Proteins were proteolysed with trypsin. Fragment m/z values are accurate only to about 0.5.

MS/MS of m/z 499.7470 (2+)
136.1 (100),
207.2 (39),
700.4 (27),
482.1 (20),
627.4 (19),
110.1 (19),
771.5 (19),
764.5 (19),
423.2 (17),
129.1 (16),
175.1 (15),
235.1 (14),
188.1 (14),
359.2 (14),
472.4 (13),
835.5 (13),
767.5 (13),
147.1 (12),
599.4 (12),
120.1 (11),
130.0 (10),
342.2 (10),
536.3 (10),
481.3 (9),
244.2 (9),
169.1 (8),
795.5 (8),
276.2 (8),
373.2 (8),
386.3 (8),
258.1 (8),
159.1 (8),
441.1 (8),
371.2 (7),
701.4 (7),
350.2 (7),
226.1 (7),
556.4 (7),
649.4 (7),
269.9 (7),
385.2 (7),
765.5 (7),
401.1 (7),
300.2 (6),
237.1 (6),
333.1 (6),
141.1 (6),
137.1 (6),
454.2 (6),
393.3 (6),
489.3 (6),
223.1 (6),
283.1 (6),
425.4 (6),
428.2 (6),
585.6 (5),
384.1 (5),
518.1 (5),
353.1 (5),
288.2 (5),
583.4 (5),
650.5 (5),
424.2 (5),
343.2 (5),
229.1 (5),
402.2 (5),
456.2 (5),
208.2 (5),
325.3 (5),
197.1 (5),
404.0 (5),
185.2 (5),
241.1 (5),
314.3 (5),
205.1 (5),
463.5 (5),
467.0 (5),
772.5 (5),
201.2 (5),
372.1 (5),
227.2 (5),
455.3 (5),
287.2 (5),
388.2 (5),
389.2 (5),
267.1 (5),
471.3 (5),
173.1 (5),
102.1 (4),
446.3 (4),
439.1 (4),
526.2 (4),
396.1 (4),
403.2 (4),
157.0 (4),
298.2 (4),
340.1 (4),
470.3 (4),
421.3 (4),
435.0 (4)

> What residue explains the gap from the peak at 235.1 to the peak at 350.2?
They sit 115.1 apart, and that matches aspartate (D) (residue mass 115.0).

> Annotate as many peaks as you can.
y1-H2O 129.1, y1 147.1, a2 207.2, b2 235.1, y2 276.2, b3 350.2, y3 423.2, y3 isotope 424.2, y4 536.3, y5 649.4, y6 764.5, y6 isotope 765.5, y7 835.5

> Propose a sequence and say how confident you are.
YADLLM[+15.9949]EK
Match confidence: confident, 99%

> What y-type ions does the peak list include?
y1, y2, y3, y4, y5, y6 and y7.

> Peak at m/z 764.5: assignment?
At m/z 764.5 the ion is y6, which denotes the last 6 residues (DLLMEK), charge 1+.